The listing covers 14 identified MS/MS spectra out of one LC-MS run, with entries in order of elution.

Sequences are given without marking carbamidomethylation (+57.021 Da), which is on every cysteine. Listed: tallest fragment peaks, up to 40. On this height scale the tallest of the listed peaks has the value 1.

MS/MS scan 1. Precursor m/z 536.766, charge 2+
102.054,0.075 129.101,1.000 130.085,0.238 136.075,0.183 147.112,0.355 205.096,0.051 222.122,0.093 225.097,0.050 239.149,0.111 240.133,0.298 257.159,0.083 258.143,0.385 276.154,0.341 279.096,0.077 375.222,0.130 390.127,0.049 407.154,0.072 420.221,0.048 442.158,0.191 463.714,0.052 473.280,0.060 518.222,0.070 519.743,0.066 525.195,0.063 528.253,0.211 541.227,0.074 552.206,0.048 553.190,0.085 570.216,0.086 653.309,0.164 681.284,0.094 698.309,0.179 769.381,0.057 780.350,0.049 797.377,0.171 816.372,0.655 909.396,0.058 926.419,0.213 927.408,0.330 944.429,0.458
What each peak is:
147.112,y1+ +K
276.154,y2+ +E
375.222,y3+ +V
653.309,y5+ +DY
816.372,y6+ +Y
944.429,y7+ +Q
257.159,b2+ +KQ
420.221,b3+ +Y
698.309,b5+ +DY
797.377,b6+ +V
926.419,b7+ +E
463.714,b7++
129.101,y1-H2O+
130.085,y1-NH3+
258.143,y2-H2O+
927.408,y7-NH3+
239.149,b2-H2O+
240.133,b2-NH3+
518.222,b4-NH3+
681.284,b5-NH3+
780.350,b6-NH3+
909.396,b7-NH3+
769.381,a6+
528.253,prec-NH3++
279.096,internal YD
407.154,internal QYD
442.158,internal YDY
541.227,internal YDYV
570.216,internal QYDY
102.054,immonium E
136.075,immonium Y
ID: KQYDYVEK
How sure: very strong
Lower-ranked matches: n/a

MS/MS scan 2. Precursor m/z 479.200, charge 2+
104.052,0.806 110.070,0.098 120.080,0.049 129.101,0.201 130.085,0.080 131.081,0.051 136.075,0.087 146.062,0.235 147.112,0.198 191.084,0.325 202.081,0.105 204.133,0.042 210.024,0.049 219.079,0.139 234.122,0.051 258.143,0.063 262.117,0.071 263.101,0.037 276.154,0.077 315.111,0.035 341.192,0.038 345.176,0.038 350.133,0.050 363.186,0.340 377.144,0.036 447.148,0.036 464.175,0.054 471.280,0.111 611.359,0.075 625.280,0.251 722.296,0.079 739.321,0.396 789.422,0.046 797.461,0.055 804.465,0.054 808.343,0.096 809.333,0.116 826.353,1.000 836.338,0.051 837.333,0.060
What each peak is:
147.112,y1+ +K
276.154,y2+ +E
363.186,y3+ +S
625.280,y5+ +FD
739.321,y6+ +N
826.353,y7+ +S
219.079,b2+ +MS
129.101,y1-H2O+
130.085,y1-NH3+
258.143,y2-H2O+
345.176,y3-H2O+
722.296,y6-NH3+
808.343,y7-H2O+
809.333,y7-NH3+
315.111,b3-H2O+
191.084,a2+
202.081,internal SN
234.122,internal NF-CO
262.117,internal NF
263.101,internal FD
350.133,internal FDS
377.144,internal NFD
464.175,internal SNFD
104.052,immonium M
120.080,immonium F
ID: MSNFDSEK
How sure: very strong
Lower-ranked matches: n/a

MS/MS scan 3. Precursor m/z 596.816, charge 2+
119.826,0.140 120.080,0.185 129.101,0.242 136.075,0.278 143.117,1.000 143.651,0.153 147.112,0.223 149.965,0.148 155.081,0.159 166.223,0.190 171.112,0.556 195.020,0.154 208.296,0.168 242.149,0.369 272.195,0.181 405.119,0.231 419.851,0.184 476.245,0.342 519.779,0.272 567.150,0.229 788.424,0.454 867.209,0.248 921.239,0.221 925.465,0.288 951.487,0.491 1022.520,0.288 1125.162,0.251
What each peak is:
147.112,y1+ +K
788.424,y7+
951.487,y8+ +Y
476.245,y8++
1022.520,y9+ +A
171.112,b2+ +GL
242.149,b3+ +A
129.101,y1-H2O+
143.117,a2+
136.075,immonium Y
ID: GLAYNNIGDKK
How sure: strong
Lower-ranked matches: n/a

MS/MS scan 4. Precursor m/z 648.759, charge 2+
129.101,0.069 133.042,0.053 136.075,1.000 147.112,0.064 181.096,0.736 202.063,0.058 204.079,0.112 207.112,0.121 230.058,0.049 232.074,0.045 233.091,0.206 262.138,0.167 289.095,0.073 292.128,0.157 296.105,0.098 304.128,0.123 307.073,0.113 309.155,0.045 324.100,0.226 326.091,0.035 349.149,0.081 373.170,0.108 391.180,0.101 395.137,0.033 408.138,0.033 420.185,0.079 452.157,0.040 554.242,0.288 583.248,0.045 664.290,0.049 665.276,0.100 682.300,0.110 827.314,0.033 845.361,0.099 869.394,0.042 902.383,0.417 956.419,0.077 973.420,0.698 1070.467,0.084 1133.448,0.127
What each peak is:
147.112,y1+ +K
262.138,y2+ +D
391.180,y3+ +E
554.242,y4+ +Y
682.300,y5+ +Q
845.361,y6+ +Y
902.383,y7+ +G
973.420,y8+ +A
1133.448,y9+ +C
324.100,b2+ +YC
395.137,b3+ +A
452.157,b4+ +G
129.101,y1-H2O+
373.170,y3-H2O+
664.290,y5-H2O+
665.276,y5-NH3+
296.105,a2+
204.079,internal CA-CO
232.074,internal CA
289.095,internal CAG
292.128,internal YQ
349.149,internal GYQ
408.138,internal YED
420.185,internal AGYQ
133.042,immonium C(cam)
136.075,immonium Y
ID: YCAGYQYEDK
How sure: very strong
Lower-ranked matches: n/a

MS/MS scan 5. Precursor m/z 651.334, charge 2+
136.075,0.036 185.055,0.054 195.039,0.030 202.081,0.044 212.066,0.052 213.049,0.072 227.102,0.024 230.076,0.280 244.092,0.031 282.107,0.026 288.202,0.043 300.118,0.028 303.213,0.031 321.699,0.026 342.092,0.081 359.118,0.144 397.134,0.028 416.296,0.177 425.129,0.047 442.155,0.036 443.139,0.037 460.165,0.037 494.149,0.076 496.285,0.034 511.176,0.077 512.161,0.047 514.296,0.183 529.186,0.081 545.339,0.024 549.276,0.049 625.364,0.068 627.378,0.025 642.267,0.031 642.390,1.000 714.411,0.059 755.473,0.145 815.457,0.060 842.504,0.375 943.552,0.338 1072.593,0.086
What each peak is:
303.213,y2+ +RK
416.296,y3+ +I
545.339,y4+ +E
642.390,y5+ +P
321.699,y5++
755.473,y6+ +I
842.504,y7+ +S
943.552,y8+ +T
1072.593,y9+ +E
230.076,b2+ +DN
359.118,b3+ +E
460.165,b4+ +T
625.364,y5-NH3+
212.066,b2-H2O+
213.049,b2-NH3+
342.092,b3-NH3+
442.155,b4-H2O+
443.139,b4-NH3+
529.186,b5-H2O+
642.267,b6-H2O+
202.081,a2+
227.102,internal PE
244.092,internal NE
496.285,internal PEIR
ID: DNETSIPEIRK
How sure: very strong
Lower-ranked matches: n/a

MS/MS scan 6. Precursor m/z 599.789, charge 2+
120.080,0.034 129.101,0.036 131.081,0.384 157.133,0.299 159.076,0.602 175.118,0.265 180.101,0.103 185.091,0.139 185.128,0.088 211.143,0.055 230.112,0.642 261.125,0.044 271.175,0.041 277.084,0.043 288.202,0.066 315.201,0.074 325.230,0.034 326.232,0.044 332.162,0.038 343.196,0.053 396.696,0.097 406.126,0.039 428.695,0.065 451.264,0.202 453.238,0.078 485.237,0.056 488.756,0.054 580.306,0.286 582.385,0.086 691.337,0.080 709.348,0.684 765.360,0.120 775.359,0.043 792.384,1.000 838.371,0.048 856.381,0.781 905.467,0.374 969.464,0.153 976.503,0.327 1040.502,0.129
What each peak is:
175.118,y1+ +R
288.202,y2+ +I
451.264,y3+ +Y
580.306,y4+ +E
709.348,y5+ +E
856.381,y6+ +M[Oxidation]
428.695,y6++
969.464,y7+ +I
485.237,y7++
1040.502,y8+ +A
159.076,b2+ +SA
230.112,b3+ +A
343.196,b4+ +I
271.175,y2-NH3+
691.337,y5-H2O+
792.384,y6-CH4SO+
838.371,y6-H2O+
396.696,y6-CH4SO++
905.467,y7-CH4SO+
453.238,y7-CH4SO++
976.503,y8-CH4SO+
131.081,a2+
315.201,a4+
157.133,internal AI-CO
185.128,internal AI
261.125,internal IM[Oxidation]
277.084,internal M[Oxidation]E
332.162,internal AIM[Oxidation]
406.126,internal M[Oxidation]EE
ID: SAAIM[Oxidation]EEYIR
How sure: very strong
Lower-ranked matches: n/a

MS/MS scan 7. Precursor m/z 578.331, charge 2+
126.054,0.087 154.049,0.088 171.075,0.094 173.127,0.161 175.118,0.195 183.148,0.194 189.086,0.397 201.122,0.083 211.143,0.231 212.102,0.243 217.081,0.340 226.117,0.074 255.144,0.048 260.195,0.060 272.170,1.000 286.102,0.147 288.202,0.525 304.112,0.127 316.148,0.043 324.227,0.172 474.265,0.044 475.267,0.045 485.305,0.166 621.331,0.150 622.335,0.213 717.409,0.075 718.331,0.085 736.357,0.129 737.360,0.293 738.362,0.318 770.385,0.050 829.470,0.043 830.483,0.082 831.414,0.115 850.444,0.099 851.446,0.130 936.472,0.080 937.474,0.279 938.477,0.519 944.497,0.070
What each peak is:
260.195,y2+ +LK
717.409,y6+
830.483,y7+ +I
201.122,a2+
ID: IDPIEQSILK
How sure: strong
Lower-ranked matches: n/a
Likely interfering peptide: SESLDFADLR (2+), giving y1+ 175.118, b2+ 217.081, y2+ 288.202, b3+ 304.112, y4+ 474.265, y5+ 621.331, y6+ 736.357, y8+ 936.472

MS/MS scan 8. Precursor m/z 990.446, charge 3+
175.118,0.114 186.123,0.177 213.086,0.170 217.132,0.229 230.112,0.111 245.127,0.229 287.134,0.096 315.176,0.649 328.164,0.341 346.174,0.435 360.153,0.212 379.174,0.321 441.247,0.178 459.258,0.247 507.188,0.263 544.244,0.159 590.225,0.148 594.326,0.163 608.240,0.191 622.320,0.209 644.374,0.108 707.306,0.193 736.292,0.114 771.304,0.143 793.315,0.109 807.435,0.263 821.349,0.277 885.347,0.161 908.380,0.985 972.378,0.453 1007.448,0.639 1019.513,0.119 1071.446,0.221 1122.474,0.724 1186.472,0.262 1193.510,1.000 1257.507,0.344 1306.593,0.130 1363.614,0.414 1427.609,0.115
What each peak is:
175.118,y1+ +R
379.174,y3+ +GM[Oxidation]
608.240,y5+ +ND
771.304,y6+ +Y
885.347,y7+ +N
972.378,y8+ +S
1071.446,y9+ +V
1186.472,y10+ +D
1257.507,y11+ +A
1427.609,y13+ +GI
186.123,b2+ +GK
644.374,b6+
807.435,b7+ +Y
1019.513,b9+ +PD
315.176,y3-CH4SO+
544.244,y5-CH4SO+
707.306,y6-CH4SO+
821.349,y7-CH4SO+
908.380,y8-CH4SO+
1007.448,y9-CH4SO+
1122.474,y10-CH4SO+
1193.510,y11-CH4SO+
1306.593,y12-CH4SO+
1363.614,y13-CH4SO+
287.134,internal TQG
328.164,internal PFT-H2O
346.174,internal PFT
360.153,internal PDF
459.258,internal PFTL
507.188,internal PDFM[Oxidation]
622.320,internal PFTLY
736.292,internal PDFM[Oxidation]TQ
ID: GKPFTLYPDFM[Oxidation]TQGIADVSNYNDGM[Oxidation]R
How sure: very strong
Lower-ranked matches: n/a

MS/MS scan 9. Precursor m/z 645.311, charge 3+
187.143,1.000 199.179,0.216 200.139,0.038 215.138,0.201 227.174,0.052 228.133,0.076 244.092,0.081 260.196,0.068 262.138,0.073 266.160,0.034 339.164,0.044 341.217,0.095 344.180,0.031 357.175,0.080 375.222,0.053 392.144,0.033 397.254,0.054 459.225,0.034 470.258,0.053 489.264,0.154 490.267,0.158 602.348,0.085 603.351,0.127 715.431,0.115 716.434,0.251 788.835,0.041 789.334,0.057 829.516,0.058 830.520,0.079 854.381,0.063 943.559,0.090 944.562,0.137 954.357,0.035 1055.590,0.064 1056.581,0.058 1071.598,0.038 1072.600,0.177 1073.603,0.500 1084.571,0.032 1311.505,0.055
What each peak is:
260.196,y2+ +KL
397.254,y3+ +H
854.381,y13++
227.174,b2+ +II
489.264,b4+ +FD
199.179,a2+
ID: IIFDEFDHYLEDHKL
How sure: strong
Lower-ranked matches: n/a

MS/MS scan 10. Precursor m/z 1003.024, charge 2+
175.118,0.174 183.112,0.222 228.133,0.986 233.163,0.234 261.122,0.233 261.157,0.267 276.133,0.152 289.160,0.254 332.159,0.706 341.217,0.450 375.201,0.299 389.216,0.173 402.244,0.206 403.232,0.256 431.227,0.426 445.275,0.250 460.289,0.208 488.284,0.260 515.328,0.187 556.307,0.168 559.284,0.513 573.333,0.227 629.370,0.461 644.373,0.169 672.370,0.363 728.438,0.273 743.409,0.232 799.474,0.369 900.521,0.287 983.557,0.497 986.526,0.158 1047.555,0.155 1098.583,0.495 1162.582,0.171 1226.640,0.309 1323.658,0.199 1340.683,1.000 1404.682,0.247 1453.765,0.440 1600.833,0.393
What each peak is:
175.118,y1+ +R
289.160,y2+ +N
402.244,y3+ +L
515.328,y4+ +L
629.370,y5+ +N
728.438,y6+ +V
799.474,y7+ +A
900.521,y8+ +T
1047.555,y9+ +M[Oxidation]
1162.582,y10+ +D
1404.682,y12+ +NQ
228.133,b3+ +GAV
341.217,b4+ +I
488.284,b5+ +F
983.557,y9-CH4SO+
1098.583,y10-CH4SO+
1226.640,y11-CH4SO+
1340.683,y12-CH4SO+
1453.765,y13-CH4SO+
1600.833,y14-CH4SO+
460.289,a5+
375.201,internal FIN
ID: GAVIFINQDM[Oxidation]TAVNLLNR
How sure: very strong
Lower-ranked matches: n/a

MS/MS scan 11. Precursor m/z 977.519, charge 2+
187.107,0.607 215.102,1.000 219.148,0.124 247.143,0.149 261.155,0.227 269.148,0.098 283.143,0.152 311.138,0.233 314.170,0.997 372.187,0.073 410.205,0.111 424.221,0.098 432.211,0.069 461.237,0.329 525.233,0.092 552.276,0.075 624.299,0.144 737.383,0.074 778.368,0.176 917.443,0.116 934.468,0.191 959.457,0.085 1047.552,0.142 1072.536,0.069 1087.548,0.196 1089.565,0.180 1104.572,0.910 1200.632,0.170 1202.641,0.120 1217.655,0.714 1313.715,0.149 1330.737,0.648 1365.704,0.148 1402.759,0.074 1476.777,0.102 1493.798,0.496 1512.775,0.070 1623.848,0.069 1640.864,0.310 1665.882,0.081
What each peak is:
261.155,y2+ +NK
552.276,y4+ +YQ
778.368,y6+ +PE
934.468,y7+ +R
1047.552,y8+ +I
1104.572,y9+ +G
1217.655,y10+ +I
1330.737,y11+ +L
1493.798,y12+ +Y
1640.864,y13+ +F
215.102,b2+ +DV
314.170,b3+ +V
461.237,b4+ +F
624.299,b5+ +Y
737.383,b6+ +L
1402.759,b12+
372.187,y3-NH3+
917.443,y7-NH3+
1087.548,y9-NH3+
1200.632,y10-NH3+
1313.715,y11-NH3+
1476.777,y12-NH3+
1623.848,y13-NH3+
187.107,a2+
219.148,internal VF-CO
247.143,internal VF
283.143,internal FY-CO
311.138,internal FY
410.205,internal VFY
424.221,internal FYL
ID: DVVFYLIGIRPEYQNK
How sure: very strong
Lower-ranked matches: n/a

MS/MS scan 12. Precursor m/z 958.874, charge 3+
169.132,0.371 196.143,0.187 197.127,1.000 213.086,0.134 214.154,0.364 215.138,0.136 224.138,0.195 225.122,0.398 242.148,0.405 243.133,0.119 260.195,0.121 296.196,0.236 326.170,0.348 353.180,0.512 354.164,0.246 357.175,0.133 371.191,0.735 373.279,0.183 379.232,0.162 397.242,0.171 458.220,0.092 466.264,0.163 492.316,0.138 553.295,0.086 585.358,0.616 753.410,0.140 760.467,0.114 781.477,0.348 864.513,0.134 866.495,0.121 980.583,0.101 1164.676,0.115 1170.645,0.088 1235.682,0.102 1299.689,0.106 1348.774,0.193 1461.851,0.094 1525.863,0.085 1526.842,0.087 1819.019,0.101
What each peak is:
260.195,y2+ +IK
373.279,y3+ +I
585.358,y5+ +PD
781.477,y7+ +PV
1170.645,y10+ +NKM[Oxidation]
1299.689,y11+ +E
1525.863,y13+ +LL
242.148,b2+ +QL
371.191,b3+ +E
1819.019,b16+
864.513,y8-CH4SO+
1348.774,y12-CH4SO+
1461.851,y13-CH4SO+
224.138,b2-H2O+
225.122,b2-NH3+
353.180,b3-H2O+
354.164,b3-NH3+
466.264,b4-H2O+
214.154,a2+
169.132,internal PV-CO
197.127,internal PV
213.086,internal PD
215.138,internal TL
243.133,internal LE
296.196,internal PVV
326.170,internal PDI
357.175,internal LNE
397.242,internal PVVT
458.220,internal TLNE
ID: QLEIPVVTLNELLLENKM[Oxidation]PVPDIIK
How sure: strong
Lower-ranked matches: n/a

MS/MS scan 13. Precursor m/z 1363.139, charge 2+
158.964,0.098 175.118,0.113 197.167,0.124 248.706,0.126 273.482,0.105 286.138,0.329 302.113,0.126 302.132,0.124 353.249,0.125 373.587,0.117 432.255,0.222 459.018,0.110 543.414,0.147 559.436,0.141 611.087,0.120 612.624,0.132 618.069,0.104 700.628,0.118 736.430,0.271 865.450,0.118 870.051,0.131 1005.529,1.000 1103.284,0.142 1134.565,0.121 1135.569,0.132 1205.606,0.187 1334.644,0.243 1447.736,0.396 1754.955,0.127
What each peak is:
175.118,y1+ +R
736.430,y6+
1005.529,y9+ +PGD
1134.565,y10+ +E
1205.606,y11+ +A
1334.644,y12+ +E
1447.736,y13+ +L
286.138,b3+ +DVA
302.113,internal DW
1135.569,y10+ isotope
ID: DVAVDWDNSYILEAEPGDYITIAR
How sure: strong
Lower-ranked matches: n/a

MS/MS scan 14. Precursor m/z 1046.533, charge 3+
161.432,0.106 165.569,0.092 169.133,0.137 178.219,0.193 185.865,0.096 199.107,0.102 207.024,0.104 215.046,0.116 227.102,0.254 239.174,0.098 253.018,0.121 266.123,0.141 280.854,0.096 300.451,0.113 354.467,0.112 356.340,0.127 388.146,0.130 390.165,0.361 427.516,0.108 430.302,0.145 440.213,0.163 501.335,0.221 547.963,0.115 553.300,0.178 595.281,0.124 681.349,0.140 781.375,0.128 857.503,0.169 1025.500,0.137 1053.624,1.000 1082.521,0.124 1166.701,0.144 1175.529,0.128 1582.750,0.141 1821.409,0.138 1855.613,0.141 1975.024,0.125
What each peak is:
430.302,y4+
501.335,y5+ +A
857.503,y8+ +ENI
1053.624,y10+ +PV
1166.701,y11+ +I
266.123,b3+ +GHA
595.281,b6+ +TDL
781.375,b8+ +SV
1025.500,b10+ +ML
1082.521,b11+ +G
1582.750,b16+
199.107,internal PE-CO
227.102,internal PE
388.146,internal SGQD
390.165,internal PEY
440.213,internal PVEN
ID: GHATDLSVMLGLSGQDPEYIPVENIAGIIK
How sure: strong
Lower-ranked matches: n/a

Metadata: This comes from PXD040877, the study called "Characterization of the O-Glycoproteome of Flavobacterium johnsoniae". Taxonomy: Flavobacterium johnsoniae UW101. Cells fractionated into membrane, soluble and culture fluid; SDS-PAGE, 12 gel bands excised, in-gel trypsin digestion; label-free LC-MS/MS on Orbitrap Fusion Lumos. Digestion protease: trypsin. Mass spectrometer used: Orbitrap Fusion Lumos.